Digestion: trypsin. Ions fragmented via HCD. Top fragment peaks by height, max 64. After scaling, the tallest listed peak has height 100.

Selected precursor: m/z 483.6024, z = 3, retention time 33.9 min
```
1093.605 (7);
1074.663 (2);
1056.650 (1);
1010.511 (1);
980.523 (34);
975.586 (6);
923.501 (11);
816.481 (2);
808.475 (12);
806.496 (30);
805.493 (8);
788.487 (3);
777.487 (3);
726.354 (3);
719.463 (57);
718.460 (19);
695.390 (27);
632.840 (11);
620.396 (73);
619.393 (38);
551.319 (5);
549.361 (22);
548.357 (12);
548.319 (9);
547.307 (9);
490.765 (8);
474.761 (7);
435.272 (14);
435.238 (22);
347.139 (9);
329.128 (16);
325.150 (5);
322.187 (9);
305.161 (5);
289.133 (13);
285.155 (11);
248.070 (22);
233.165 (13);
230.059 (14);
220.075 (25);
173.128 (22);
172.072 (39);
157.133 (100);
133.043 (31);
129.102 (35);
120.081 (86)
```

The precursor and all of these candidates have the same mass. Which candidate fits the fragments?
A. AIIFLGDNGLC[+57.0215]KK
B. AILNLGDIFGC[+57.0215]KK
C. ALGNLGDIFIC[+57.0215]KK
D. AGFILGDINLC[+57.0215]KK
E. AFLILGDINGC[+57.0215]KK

Answer: C

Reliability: almost certain, 99%
What each peak is:
435.238 → y3 +C[+57.0215]KK
548.319 → y4 +I
695.390 → y5 +F
808.475 → y6 +I
923.501 → y7 +D
980.523 → y8 +G
490.765 → y8(2+)
1093.605 → y9 +L
547.307 → y9(2+)
632.840 → y11(2+) +GN
129.102 → y1-18
157.133 → a2
285.155 → int(LGN)
120.081 → imm. F
133.043 → imm. C(cam)